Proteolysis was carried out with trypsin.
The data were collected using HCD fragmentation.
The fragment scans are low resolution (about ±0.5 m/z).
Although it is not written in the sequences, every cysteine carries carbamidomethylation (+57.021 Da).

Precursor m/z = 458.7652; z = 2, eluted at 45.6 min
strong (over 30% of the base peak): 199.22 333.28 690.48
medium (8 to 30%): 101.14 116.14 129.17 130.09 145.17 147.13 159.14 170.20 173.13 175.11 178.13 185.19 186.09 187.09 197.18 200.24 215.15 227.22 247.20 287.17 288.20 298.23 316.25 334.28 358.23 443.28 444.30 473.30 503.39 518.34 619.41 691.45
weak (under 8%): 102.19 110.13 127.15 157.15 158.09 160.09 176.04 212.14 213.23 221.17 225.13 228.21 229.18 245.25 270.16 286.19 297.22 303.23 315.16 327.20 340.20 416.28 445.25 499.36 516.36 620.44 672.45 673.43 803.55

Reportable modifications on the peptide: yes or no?
Negative.

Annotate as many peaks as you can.
199.22 -> a2, 333.28 -> y2, 690.48 -> y6, 159.14 -> immonium W, 227.22 -> b2, 619.41 -> y5, 691.45 -> y6 iso1, 129.17 -> y1-18, 518.34 -> y4, 147.13 -> y1, 444.30 -> y3-17, 298.23 -> b3, 316.25 -> y2-17, 443.28 -> y3-18, 673.43 -> y6-17, 620.44 -> y5 iso1, 315.16 -> y2-18, 672.45 -> y6-18, 803.55 -> y7

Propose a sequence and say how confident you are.
1. LLATGQWK, probability 99%